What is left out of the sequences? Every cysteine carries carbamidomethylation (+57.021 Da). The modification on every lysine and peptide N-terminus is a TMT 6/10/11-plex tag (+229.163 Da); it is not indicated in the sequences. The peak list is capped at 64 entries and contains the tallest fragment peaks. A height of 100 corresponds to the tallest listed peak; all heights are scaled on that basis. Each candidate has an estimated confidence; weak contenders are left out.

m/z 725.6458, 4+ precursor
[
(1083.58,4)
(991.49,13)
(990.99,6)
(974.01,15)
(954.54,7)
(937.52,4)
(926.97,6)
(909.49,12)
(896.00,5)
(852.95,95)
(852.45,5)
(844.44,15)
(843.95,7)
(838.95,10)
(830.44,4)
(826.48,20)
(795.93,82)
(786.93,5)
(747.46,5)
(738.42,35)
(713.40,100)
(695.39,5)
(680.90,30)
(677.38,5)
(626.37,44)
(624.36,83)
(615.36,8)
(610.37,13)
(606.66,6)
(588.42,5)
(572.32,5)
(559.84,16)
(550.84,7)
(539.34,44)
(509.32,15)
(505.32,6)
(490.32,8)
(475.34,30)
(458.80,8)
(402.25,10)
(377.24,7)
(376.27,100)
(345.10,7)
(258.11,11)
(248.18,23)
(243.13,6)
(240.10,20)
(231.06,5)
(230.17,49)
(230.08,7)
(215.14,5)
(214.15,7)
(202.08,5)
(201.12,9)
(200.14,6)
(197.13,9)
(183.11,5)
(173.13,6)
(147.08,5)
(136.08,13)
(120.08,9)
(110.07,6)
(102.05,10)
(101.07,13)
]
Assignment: SKELTTEIDNNIEQISSYK
How sure: very strong, 99%
PTMs: only the fixed ones | Bonds covered: 14 of 18 | Neutral mass: 2898.554 Da
Annotation: y1 +K at 376.27 | y2 +Y at 539.34 | y3 +S at 626.37 | y4 +S at 713.40 | y5 +I at 826.48 | y6 +Q at 954.54 | y7 +E at 1083.58 | b3 2+ +SKE at 402.25 | b4 2+ +L at 458.80 | b5 2+ +T at 509.32 | b6 2+ +T at 559.84 | b7 2+ +E at 624.36 | b8 2+ +I at 680.90 | b9 2+ +D at 738.42 | y4-H2O at 695.39 | y6-NH3 at 937.52 | b6-H2O 2+ at 550.84 | b7-H2O 2+ at 615.36 | b10-NH3 2+ at 786.93 | b11-NH3 2+ at 843.95 | int. IS-CO at 173.13 | int. IS-H2O at 183.11 | int. LT-H2O at 197.13 | int. IS at 201.12 | int. DN-CO at 202.08 | int. LT at 215.14 | int. DN at 230.08 | int. EQ-H2O at 240.10 | int. EL at 243.13 | int. EQ at 258.11 | Imm-Q at 101.07 | Imm-E at 102.05 | Imm-Y at 136.08 | whole tag at 230.17

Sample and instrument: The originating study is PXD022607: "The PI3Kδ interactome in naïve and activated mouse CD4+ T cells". Species of origin: Mus musculus. Protease: trypsin. Instrument = Q Exactive Plus; fragmentation = HCD.